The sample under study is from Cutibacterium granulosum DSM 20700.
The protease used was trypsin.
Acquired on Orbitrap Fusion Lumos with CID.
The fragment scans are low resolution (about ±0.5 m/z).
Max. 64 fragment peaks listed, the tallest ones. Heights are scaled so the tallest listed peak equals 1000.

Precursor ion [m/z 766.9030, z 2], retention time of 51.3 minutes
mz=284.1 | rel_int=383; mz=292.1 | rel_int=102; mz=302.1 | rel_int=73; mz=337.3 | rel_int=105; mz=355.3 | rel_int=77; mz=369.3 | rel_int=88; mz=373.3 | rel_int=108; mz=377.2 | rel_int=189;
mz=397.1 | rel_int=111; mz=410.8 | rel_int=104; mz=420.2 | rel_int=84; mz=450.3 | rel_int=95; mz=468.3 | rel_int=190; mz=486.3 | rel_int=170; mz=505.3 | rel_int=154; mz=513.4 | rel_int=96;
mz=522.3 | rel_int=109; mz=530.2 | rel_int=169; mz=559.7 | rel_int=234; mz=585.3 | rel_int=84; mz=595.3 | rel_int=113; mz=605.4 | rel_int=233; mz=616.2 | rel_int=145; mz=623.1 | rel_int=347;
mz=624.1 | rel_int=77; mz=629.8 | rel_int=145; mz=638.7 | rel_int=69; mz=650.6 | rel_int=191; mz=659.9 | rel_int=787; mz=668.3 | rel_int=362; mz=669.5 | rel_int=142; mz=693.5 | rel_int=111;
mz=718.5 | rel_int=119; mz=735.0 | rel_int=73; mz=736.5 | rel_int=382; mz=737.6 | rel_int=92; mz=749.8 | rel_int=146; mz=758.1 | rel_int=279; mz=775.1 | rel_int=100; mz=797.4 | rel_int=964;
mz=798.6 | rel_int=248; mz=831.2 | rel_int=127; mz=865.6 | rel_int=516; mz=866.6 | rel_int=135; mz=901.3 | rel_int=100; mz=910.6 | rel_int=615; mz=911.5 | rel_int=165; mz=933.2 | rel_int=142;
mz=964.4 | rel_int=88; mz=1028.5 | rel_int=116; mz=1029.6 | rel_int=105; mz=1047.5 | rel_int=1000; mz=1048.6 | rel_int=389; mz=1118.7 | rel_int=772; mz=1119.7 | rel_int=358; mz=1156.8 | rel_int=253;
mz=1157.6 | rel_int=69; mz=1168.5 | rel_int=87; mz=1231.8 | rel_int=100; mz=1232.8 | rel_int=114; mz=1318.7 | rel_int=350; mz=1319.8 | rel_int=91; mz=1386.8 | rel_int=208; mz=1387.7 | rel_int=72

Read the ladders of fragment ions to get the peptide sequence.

The precursor at m/z 766.9030, charge 2+, has a neutral mass of 1531.791 Da.

y series, read from the C-terminus, beginning at water plus a proton (19.018):
y 377.2: +358.2 = a gap, left open
y 505.3: +128.1 = K/Q
y 668.3: +163.0 = Y
y 797.4: +129.1 = E
y 910.6: +113.2 = L/I
y 1047.5: +136.9 = H
y 1118.7: +71.2 = A
y 1231.8: +113.1 = L/I
y 1318.7: +86.9 = S
Last y ion to whole peptide (MH+): 214.1 = a gap that could be D + V, or L/I + T

Reading the b ions from the N-terminus, with a proton (1.007) as the start:
b 302.1: +301.1 = a gap that could be D + W
b 486.3: +184.2 = a gap that could be A + L/I, or P + S
b 736.5: +250.2 = a gap that could be H + L/I, or S + Y
b 865.6: +129.1 = E
b 1028.5: +162.9 = Y
b 1156.8: +128.3 = K/Q
b 1386.8: +230.0 = a gap that could be D + D, or E + T, or M + V
Whole peptide (MH+, less water) minus the last b ion: 128.0 = K/Q

These steps get as far as {214.1}SLAHLEY(K/Q){230.0}(K/Q), leaving the gaps open. Any L could be I.

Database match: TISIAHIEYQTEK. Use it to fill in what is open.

214.1 Da is TI, whose residues add up to 214.132.
230.0 Da is TE, whose residues add up to 230.090.
Peptide mass: 1531.788 Da (calculated).

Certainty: almost certain
Labelled peaks: 377.2 -> y3; 505.3 -> y4; 668.3 -> y5; 797.4 -> y6; 910.6 -> y7; 1047.5 -> y8; 1118.7 -> y9; 1231.8 -> y10; 1318.7 -> y11; 659.9 -> y11(2+); 302.1 -> b3; 486.3 -> b5; 736.5 -> b7; 865.6 -> b8; 1028.5 -> b9; 1156.8 -> b10; 1386.8 -> b12; 284.1 -> b3-H2O; 468.3 -> b5-H2O; 605.4 -> b6-H2O; 718.5 -> b7-H2O; 758.1 -> precursor-H2O(2+); 669.5 -> y5 13C; 737.6 -> b7 13C; 798.6 -> y6 13C; 866.6 -> b8 13C; 911.5 -> y7 13C; 1048.6 -> y8 13C; 1119.7 -> y9 13C; 1157.6 -> b10 13C; 1319.8 -> y11 13C; 1387.7 -> b12 13C